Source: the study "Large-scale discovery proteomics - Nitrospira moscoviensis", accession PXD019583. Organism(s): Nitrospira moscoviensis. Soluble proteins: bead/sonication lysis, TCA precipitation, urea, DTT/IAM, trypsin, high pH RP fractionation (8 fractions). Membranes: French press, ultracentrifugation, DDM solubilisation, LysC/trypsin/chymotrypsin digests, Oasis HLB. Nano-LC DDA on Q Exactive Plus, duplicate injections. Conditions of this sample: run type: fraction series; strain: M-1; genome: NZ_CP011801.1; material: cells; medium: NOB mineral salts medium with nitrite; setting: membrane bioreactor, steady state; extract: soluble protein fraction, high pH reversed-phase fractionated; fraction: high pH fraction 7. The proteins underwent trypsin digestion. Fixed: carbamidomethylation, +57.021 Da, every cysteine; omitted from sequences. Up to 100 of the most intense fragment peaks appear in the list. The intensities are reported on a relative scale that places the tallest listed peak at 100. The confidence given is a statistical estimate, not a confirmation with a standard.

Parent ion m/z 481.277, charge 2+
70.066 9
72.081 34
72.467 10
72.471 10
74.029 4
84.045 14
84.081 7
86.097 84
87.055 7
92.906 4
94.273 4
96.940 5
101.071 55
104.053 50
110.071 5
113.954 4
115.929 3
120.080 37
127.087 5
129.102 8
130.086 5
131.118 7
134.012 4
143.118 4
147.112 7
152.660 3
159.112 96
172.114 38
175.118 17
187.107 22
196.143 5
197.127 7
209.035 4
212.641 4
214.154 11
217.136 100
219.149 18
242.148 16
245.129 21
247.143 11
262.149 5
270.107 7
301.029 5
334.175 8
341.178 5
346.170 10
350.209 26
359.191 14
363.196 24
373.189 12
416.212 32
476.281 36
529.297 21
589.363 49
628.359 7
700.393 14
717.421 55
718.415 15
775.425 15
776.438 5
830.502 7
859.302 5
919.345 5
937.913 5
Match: MLQLITSR (prob. 0.99)
Modifications: none | Molecular formula: C41H76N12O12S | Calculated mass: 960.5426 Da | Share of listed intensity explained: 53% | Bond coverage: 7 of 7 | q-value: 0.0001 | Organism: Nitrospira moscoviensis | Residues the ladder does not order: none
Assignments: Imm-Q-NH3 84.045, Imm-L/I 86.097, Imm-Q 101.071, Imm-M 104.053, y(1) 175.118, int(LQ-CO) 214.154, a(2) 217.136, int(LQ) 242.148, b(2) 245.129, y(2) 262.149, y(3)-NH3 346.170, y(6)-H2O++ 350.209, y(3) 363.196, b(3) 373.189, y(4) 476.281, y(5) 589.363, b(6) 700.393, y(6) 717.421, y(7) 830.502